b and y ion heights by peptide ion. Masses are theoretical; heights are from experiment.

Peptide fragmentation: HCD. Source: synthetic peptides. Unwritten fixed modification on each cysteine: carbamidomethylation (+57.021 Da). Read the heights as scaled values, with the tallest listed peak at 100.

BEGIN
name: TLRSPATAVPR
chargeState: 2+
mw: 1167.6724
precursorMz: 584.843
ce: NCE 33
m/z|abundance %|Ion
175.12|37|y1
215.14|20|b2
272.17|31|y2
356.21|3|y7++
371.24|36|y3
399.73|12|y8++
458.27|17|b4
477.78|12|y9++
534.32|5|y10++
543.32|9|y5
614.36|9|y6
711.41|65|y7
727.41|4|b7
798.45|100|y8
897.52|61|b9
994.57|8|b10
END

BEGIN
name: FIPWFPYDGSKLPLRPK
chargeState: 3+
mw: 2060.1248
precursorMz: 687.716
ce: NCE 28
m/z|abundance %|Ion
147.11|4|y1
244.17|3|y2
261.16|14|b2
305.71|3|y5++
362.25|1|y6++
498.32|11|y9++
610.40|34|y5
637.37|2|y11++
685.89|68|y12++
723.49|10|y6
759.43|95|y13++
788.41|2|b6
851.58|2|y7
852.47|34|y14++
900.99|100|y15++
995.64|8|y9
1110.66|2|y10
1370.78|14|y12
1517.85|2|y13
END

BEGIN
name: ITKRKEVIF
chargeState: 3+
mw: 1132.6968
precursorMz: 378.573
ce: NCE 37
m/z|abundance %|Ion
166.09|100|y1
215.14|6|b2
279.17|5|y2
314.22|6|b5++
378.74|12|b6++
428.27|23|b7++
484.82|2|b8++
499.34|5|b4
510.81|2|y8++
627.43|10|b5
756.47|32|b6
855.54|36|b7
END

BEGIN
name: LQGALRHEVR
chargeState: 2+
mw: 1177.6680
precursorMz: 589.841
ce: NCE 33
m/z|abundance %|Ion
175.12|45|y1
242.15|10|b2
274.19|100|y2
299.17|3|b3
403.23|3|y3
453.25|4|b8++
469.27|4|y8++
502.79|4|b9++
533.30|5|y9++
540.29|13|y4
639.39|9|b6
776.45|6|b7
905.50|72|b8
937.53|2|y8
1004.56|20|b9
END

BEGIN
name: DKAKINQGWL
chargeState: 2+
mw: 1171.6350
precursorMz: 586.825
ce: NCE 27
m/z|abundance %|Ion
132.10|16|y1
244.13|19|b2
315.17|14|b3
318.18|29|y2
375.20|7|y3
399.73|2|b7++
428.24|12|b8++
443.26|14|b4
503.26|8|y4
521.28|100|b9++
529.31|22|y9++
556.35|19|b5
617.30|9|y5
670.39|9|b6
730.39|4|y6
798.45|26|b7
855.47|42|b8
858.48|11|y7
929.52|32|y8
1041.55|12|b9
END

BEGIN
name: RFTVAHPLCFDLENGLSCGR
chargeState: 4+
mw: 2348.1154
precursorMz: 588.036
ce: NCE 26
m/z|abundance %|Ion
175.12|3|y1
232.14|5|y2
240.11|6|y4++
296.65|3|y5++
325.16|1|y6++
356.70|2|b6++
382.18|5|y7++
392.17|14|y3
448.89|4|b11+++
461.77|6|b8++
479.20|100|y4
541.78|21|b9++
575.33|2|b5
586.62|18|b15+++
592.29|13|y5
615.32|7|b10++
649.31|27|y6
672.83|99|b11++
712.39|20|b6
729.37|55|b12++
763.35|31|y7
793.89|48|b13++
850.91|6|b14++
879.43|33|b15++
892.39|4|y8
922.53|1|b8
END

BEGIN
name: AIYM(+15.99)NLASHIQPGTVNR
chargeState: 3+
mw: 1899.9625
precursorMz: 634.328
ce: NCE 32
m/z|abundance %|Ion
175.12|10|y1
185.13|20|b2
289.16|3|y2
322.18|12|y6++
348.19|9|b3
388.23|4|y3
489.28|3|y4
511.28|8|y9++
546.30|8|y5
554.80|11|y10++
590.32|19|y11++
609.27|3|b5
643.35|100|y6
646.86|12|y12++
703.88|38|y13++
722.35|2|b6
771.41|33|y7
777.40|22|y14++
858.93|26|y15++
884.49|15|y8
1021.55|9|y9
1108.59|11|y10
1179.62|8|y11
END

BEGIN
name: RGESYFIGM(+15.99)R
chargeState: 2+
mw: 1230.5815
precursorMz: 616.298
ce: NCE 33
m/z|abundance %|Ion
175.12|100|y1
214.13|6|b2
343.17|31|b3
379.18|4|y3
430.20|7|b4
455.72|6|b8++
492.26|5|y4
593.27|21|b5
740.34|51|b6
802.39|6|y6
853.42|52|b7
910.44|32|b8
1057.48|10|b9
1075.49|14|y9
END

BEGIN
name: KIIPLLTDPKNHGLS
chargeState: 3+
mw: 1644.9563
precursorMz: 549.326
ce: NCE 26
m/z|abundance %|Ion
106.05|1|y1
110.07|1|imm(H)
219.13|3|y2
242.19|5|b2
276.16|1|y3
339.75|1|b6++
355.27|13|b3
376.71|100|y7++
390.27|1|b7++
413.21|1|y4
434.22|2|y8++
452.32|1|b4
484.74|4|y9++
527.26|1|y5
541.29|4|y10++
565.41|7|b5
597.83|1|y11++
617.38|1|b11++
646.35|49|y12++
655.35|1|y6
678.49|4|b6
685.91|5|b12++
702.90|28|y13++
714.42|7|b13++
752.40|9|y7
759.44|11|y14++
770.96|1|b14++
779.54|1|b7
867.43|3|y8
894.57|19|b8
968.48|4|y9
1081.56|1|y10
1194.65|1|y11
1291.70|1|y12
END